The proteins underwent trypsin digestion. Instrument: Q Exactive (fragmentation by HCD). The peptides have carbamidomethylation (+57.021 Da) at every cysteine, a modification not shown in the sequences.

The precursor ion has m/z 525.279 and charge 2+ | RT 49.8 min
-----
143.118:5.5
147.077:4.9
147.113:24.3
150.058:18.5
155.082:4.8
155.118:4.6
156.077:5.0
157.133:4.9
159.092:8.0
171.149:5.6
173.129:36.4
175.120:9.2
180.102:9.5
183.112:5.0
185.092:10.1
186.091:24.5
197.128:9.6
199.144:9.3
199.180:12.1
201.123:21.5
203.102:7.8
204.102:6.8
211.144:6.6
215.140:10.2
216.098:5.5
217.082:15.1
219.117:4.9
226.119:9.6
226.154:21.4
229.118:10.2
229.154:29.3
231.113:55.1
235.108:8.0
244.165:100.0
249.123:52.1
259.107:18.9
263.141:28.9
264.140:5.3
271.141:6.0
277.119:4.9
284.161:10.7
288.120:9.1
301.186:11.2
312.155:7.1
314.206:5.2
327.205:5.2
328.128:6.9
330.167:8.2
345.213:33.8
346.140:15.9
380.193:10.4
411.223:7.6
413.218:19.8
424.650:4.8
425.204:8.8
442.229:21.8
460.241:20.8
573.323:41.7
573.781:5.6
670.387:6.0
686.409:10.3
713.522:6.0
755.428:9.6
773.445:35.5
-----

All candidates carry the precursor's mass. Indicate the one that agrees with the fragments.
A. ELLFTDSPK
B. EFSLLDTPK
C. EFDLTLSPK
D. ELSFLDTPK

B, that is, EFSLLDTPK. The matched b and y ions number 2 for A, 8 for B, 4 for C and 6 for D.

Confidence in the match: firm, 99%
Peak annotations:
mz,ion
147.11,y1
173.13,int(SL-28)
183.11,int(SL-18)
201.12,int(SL)
217.08,int(DT)
226.15,y2-18
229.12,int(LD)
235.11,int(FS)
244.17,y2
249.12,a2
259.11,b2-18
277.12,b2
312.16,int(LDT-18)
314.21,int(SLL)
327.21,y3-18
330.17,int(LDT)
345.21,y3
346.14,b3-18
442.23,y4-18
460.24,y4
573.32,y5
686.41,y6
755.43,y7-18
773.45,y7